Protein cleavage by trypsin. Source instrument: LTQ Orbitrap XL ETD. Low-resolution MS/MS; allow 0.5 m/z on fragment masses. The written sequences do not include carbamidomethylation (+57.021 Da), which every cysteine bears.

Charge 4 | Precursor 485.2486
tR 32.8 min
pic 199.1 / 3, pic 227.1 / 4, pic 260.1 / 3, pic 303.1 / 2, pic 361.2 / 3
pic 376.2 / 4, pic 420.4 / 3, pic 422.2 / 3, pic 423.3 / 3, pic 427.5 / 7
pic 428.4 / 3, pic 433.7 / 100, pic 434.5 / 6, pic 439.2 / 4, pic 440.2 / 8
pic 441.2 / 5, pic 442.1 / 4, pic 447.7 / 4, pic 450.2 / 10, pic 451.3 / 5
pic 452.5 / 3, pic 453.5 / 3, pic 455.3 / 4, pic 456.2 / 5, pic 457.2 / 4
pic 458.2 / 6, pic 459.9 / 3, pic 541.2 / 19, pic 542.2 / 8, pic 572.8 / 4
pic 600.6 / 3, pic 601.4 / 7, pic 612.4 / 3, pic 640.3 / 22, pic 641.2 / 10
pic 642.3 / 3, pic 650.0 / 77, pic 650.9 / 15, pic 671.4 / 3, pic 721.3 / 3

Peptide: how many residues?
19 residues long.

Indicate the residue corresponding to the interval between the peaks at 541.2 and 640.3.
For a gap of 99.1, the match is valine (V), with residue mass 99.1.

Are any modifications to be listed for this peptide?
No modifications to list.

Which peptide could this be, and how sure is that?
HFGAAGVPGSHAKPFTSNR (99%)

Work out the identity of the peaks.
- y3 +SNR, 376.2
- y6 +PFT, 721.3
- y10 2+, 572.8
- y12 2+ +PG, 650.0
- y12 3+, 433.7
- b6, 541.2
- b7 +V, 640.3
- b6 iso1, 542.2
- b7 iso1, 641.2